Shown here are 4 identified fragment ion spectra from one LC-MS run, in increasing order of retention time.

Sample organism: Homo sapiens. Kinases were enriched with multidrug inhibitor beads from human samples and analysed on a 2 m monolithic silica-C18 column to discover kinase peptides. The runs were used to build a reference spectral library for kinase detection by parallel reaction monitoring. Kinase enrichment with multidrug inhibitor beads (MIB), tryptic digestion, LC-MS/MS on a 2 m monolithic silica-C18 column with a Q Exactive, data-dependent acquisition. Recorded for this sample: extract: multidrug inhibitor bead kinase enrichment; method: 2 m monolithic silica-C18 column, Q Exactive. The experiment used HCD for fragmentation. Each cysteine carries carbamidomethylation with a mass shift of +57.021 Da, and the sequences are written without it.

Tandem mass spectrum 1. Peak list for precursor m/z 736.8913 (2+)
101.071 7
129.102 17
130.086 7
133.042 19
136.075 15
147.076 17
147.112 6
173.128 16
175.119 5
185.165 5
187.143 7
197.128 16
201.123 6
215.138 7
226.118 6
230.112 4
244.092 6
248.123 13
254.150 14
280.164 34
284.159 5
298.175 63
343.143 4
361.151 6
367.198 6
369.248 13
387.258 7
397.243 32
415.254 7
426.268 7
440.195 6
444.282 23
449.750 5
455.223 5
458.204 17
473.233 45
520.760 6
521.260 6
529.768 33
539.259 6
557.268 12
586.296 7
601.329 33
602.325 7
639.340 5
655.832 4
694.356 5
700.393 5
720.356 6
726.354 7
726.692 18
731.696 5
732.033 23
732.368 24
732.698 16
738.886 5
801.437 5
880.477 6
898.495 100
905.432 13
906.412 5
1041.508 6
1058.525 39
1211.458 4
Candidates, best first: {"LTTVCPTVKPQTQ": "very strong, 99%"}
PTMs: only the fixed ones; Chemical formula: C63H109N17O21S
Fragment annotation: 101.071 (Q immonium), 133.042 (C(cam) immonium), 147.076 (y1), 173.128 (internal TV-CO), 187.143 (a2), 197.128 (b2-H2O), 201.123 (internal TV), 215.138 (b2), 226.118 (internal PQ), 230.112 (y2-H2O), 248.123 (y2), 298.175 (b3-H2O), 343.143 (internal TVC-H2O), 361.151 (internal TVC), 387.258 (a4), 397.243 (b4-H2O), 415.254 (b4), 426.268 (internal PTVK), 449.750 (y8++), 455.223 (y4-H2O), 458.204 (internal TVCP), 473.233 (y4), 520.760 (y9-H2O++), 521.260 (y9-H2O++ M+1), 529.768 (y9++), 557.268 (b5-H2O), 601.329 (y5), 700.393 (y6), 801.437 (y7), 880.477 (y8-H2O), 898.495 (y8), 1041.508 (y9-NH3), 1058.525 (y9)

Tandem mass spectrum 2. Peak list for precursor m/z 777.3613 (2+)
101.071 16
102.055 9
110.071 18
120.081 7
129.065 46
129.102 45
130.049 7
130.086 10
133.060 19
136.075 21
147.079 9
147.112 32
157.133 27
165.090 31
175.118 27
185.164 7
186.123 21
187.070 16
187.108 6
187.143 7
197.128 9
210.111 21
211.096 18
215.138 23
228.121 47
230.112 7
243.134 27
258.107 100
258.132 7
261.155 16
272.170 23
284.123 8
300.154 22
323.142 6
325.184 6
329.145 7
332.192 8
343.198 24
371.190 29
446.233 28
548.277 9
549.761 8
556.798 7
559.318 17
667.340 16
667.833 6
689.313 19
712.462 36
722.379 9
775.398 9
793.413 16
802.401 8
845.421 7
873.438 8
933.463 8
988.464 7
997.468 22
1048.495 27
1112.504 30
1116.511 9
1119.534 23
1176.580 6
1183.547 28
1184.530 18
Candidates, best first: {"AGEIADGM[Oxidation]AYLNANK": "very strong, 99%"}
PTMs: oxidation on M8; Chemical formula: C65H104N18O24S
Fragment annotation: 101.071 (a2), 102.055 (E immonium), 129.065 (b2), 129.102 (y1-H2O), 130.086 (y1-NH3), 136.075 (Y immonium), 147.112 (y1), 230.112 (a3), 258.107 (b3), 261.155 (y2), 300.154 (internal GEI), 332.192 (y3), 343.198 (a4), 371.190 (b4), 446.233 (y4), 559.318 (y5), 722.379 (y6), 793.413 (y7), 997.468 (y9), 1048.495 (y10-CH4SO), 1112.504 (y10), 1119.534 (y11-CH4SO), 1183.547 (y11)

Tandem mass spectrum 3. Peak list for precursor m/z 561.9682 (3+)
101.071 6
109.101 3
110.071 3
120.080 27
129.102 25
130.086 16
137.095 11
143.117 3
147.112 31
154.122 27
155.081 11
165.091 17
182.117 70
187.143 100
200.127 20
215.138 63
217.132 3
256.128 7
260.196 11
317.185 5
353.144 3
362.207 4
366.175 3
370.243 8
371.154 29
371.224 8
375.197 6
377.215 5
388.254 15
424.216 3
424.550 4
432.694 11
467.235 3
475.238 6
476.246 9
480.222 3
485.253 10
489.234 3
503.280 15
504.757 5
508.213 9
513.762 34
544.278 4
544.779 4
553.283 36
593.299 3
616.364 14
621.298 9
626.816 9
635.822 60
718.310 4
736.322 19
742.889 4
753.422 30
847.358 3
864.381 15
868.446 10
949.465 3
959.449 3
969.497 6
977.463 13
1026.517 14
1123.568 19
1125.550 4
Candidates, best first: {"[Carbamyl]-RTLFPGTDHIDQLK": "strong, 90%"}
PTMs: carbamylation on the N-terminus; Chemical formula: C74H118N22O23
Fragment annotation: 101.071 (Q immonium), 110.071 (H immonium), 120.080 (F immonium), 129.102 (y1-H2O), 130.086 (y1-NH3), 147.112 (y1), 155.081 (internal PG), 187.143 (internal TL-CO), 215.138 (internal TL), 256.128 (internal PGT), 260.196 (y2), 362.207 (internal TLF), 366.175 (internal DHI), 370.243 (y3-H2O), 371.154 (internal PGTD), 371.224 (y3-NH3), 377.215 (y6++), 388.254 (y3), 424.216 (y11+++), 424.550 (y11+++ M+1), 476.246 (y8-H2O++), 485.253 (y8++), 503.280 (y4), 504.757 (y9-H2O++), 508.213 (internal PGTDH), 513.762 (y9++), 553.283 (y10-H2O++), 616.364 (y5), 621.298 (internal PGTDHI), 626.816 (y11-H2O++), 635.822 (y11++), 742.889 (y13++), 753.422 (y6), 868.446 (y7), 969.497 (y8), 1026.517 (y9), 1123.568 (y10)

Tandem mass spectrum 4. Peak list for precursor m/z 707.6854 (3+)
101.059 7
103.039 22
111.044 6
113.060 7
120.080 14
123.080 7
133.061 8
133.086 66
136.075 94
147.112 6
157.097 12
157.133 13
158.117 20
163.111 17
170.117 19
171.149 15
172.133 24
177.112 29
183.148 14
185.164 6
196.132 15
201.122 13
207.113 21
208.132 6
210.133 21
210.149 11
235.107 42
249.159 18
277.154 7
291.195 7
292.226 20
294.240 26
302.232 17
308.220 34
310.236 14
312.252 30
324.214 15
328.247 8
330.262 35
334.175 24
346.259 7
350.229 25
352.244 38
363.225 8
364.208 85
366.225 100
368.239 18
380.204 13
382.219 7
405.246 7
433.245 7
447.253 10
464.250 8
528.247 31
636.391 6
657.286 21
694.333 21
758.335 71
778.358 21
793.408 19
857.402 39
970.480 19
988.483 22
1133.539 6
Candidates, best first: {"YAVVSEEPIYIVTEFM[Oxidation]SK": "very strong, 99%"}
PTMs: oxidation on M16; Chemical formula: C98H149N19O31S
Fragment annotation: 120.080 (F immonium), 136.075 (Y immonium), 147.112 (y1), 207.113 (a2), 235.107 (b2), 334.175 (b3), 405.246 (a4), 433.245 (b4), 464.250 (y4-CH4SO), 528.247 (y4), 657.286 (y5), 694.333 (y6-CH4SO), 758.335 (y6), 778.358 (b7), 793.408 (y7-CH4SO), 857.402 (y7), 970.480 (y8), 988.483 (b9), 1133.539 (y9)